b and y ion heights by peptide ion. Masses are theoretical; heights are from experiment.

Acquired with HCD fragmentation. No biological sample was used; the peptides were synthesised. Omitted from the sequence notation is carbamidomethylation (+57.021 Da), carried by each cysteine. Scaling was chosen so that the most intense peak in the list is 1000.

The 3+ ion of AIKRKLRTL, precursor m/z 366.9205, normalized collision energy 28
- 185.128 | 20 <b2>
- 393.769 | 40 <y6^2>
- 457.817 | 1000 <y7^2>
- 502.335 | 20 <y4>
- 514.359 | 400 <y8^2>
- 630.430 | 30 <y5>

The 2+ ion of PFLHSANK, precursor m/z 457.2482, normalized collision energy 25
- 147.113 | 250 <y1>
- 245.128 | 725 <b2>
- 261.156 | 300 <y2>
- 335.188 | 75 <y6^2>
- 358.213 | 225 <b3>
- 384.195 | 75 <b7^2>
- 408.722 | 300 <y7^2>
- 419.225 | 300 <y4>
- 495.271 | 125 <b4>
- 556.284 | 550 <y5>
- 653.341 | 475 <b6>
- 669.368 | 1000 <y6>
- 767.383 | 150 <b7>
- 816.436 | 550 <y7>

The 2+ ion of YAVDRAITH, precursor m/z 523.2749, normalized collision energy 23
- 156.077 | 920 <y1>
- 235.108 | 220 <b2>
- 257.124 | 490 <y2>
- 299.177 | 30 <y5^2>
- 406.225 | 190 <y7^2>
- 441.743 | 100 <y8^2>
- 449.203 | 110 <b4>
- 597.347 | 140 <y5>
- 712.374 | 150 <y6>
- 789.425 | 600 <b7>
- 811.442 | 320 <y7>
- 882.479 | 90 <y8>
- 890.473 | 1000 <b8>

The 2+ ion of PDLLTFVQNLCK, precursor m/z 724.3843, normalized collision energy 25
- 147.113 | 60 <y1>
- 213.087 | 340 <b2>
- 307.143 | 160 <y2>
- 326.171 | 720 <b3>
- 420.228 | 50 <y3>
- 439.255 | 360 <b4>
- 534.270 | 150 <y4>
- 540.303 | 190 <b5>
- 561.802 | 10 <y9^2>
- 618.344 | 20 <y10^2>
- 662.329 | 280 <y5>
- 687.371 | 130 <b6>
- 761.397 | 350 <y6>
- 786.440 | 100 <b7>
- 908.466 | 560 <y7>
- 914.498 | 50 <b8>
- 1009.514 | 1000 <y8>
- 1028.541 | 30 <b9>
- 1122.598 | 330 <y9>
- 1141.625 | 60 <b10>
- 1235.682 | 170 <y10>
- 1301.656 | 30 <b11>
- 1350.709 | 90 <y11>

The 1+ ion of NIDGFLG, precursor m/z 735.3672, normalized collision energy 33
- 189.123 | 280 <y2>
- 228.134 | 1000 <b2>
- 343.161 | 330 <b3>
- 400.183 | 590 <b4>
- 547.251 | 290 <b5>
- 660.335 | 80 <b6>

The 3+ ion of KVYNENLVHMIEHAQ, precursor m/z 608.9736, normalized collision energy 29
- 147.076 | 1000 <y1>
- 218.114 | 400 <y2>
- 228.171 | 111 <b2>
- 317.663 | 22 <b5^2>
- 355.172 | 222 <y3>
- 374.685 | 44 <b6^2>
- 391.234 | 44 <b3>
- 431.227 | 44 <b7^2>
- 433.203 | 556 <y7^2>
- 482.737 | 67 <y8^2>
- 484.215 | 133 <y4>
- 549.291 | 244 <b9^2>
- 596.301 | 67 <y10^2>
- 597.299 | 267 <y5>
- 614.811 | 111 <b10^2>
- 634.320 | 356 <b5>
- 660.822 | 67 <y11^2>
- 671.353 | 111 <b11^2>
- 717.843 | 222 <y12^2>
- 728.340 | 400 <y6>
- 735.874 | 333 <b12^2>
- 748.362 | 222 <b6>
- 799.375 | 845 <y13^2>
- 804.404 | 244 <b13^2>
- 839.922 | 178 <b14^2>
- 848.909 | 489 <y14^2>
- 861.446 | 244 <b7>
- 865.398 | 511 <y7>
- 960.515 | 244 <b8>
- 964.467 | 111 <y8>
- 1097.574 | 44 <b9>

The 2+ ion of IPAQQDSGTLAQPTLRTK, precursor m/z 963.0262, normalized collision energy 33
- 147.113 | 50 <y1>
- 211.144 | 170 <b2>
- 404.262 | 70 <y3>
- 410.240 | 120 <b4>
- 517.346 | 50 <y4>
- 538.298 | 90 <b5>
- 653.325 | 90 <b6>
- 715.446 | 890 <y6>
- 822.439 | 140 <y15^2>
- 843.505 | 280 <y7>
- 857.958 | 60 <y16^2>
- 898.427 | 90 <b9>
- 906.484 | 1000 <y17^2>
- 914.542 | 370 <y8>
- 1027.626 | 240 <y9>
- 1082.548 | 80 <b11>
- 1128.674 | 130 <y10>
- 1185.695 | 330 <y11>
- 1210.606 | 50 <b12>
- 1272.727 | 520 <y12>
- 1387.754 | 520 <y13>
- 1515.812 | 370 <y14>
- 1643.871 | 80 <y15>
- 1714.908 | 310 <y16>